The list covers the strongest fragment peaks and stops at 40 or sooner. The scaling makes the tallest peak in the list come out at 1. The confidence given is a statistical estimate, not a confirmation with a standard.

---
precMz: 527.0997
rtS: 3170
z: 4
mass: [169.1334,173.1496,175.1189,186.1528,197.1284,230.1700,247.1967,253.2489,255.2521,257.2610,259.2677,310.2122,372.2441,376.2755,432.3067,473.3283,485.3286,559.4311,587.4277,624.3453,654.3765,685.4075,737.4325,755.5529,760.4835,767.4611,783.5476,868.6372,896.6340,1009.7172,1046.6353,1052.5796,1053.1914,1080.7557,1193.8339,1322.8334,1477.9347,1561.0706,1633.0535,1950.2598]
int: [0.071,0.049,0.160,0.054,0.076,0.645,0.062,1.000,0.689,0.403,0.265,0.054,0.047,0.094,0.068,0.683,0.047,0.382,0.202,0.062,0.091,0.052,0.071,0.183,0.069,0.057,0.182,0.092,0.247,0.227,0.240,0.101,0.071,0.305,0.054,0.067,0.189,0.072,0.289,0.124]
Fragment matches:
376.2755,y1 +K(tmt)
473.3283,y2 +P
685.4075,y4 +PD
1322.8334,y10
587.4277,b1 +(tmt)-K(tmt)
783.5476,b3 +PV
896.6340,b4 +I
1009.7172,b5 +L
1080.7557,b6 +A
1193.8339,b7 +L
1633.0535,b11
559.4311,a1
755.5529,a3
868.6372,a4
1053.1914,precursor^2
310.2122,internal-PVI
230.1700,whole tag
Proposed peptide: (tmt)-K(tmt)PVILALARPDPK(tmt) (very strong, 99%)
Modified residues: a TMT 6/10/11-plex tag on the N-terminus, a TMT 6/10/11-plex tag on K1 and a TMT 6/10/11-plex tag on K13
Calculated monoisotopic mass: 2104.3705 Da
Precursor mass error: -0.4 ppm
Precursor neutral mass: 2104.370 Da
Residues the ladder does not order: P2-V3, A8-R9, P10-D11

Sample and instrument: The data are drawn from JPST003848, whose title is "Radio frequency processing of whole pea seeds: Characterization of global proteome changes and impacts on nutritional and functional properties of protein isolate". The sample was obtained from Lathyrus oleraceus subsp. oleraceus. Protease for the digest: trypsin. The experiment used Q Exactive as its mass spectrometer.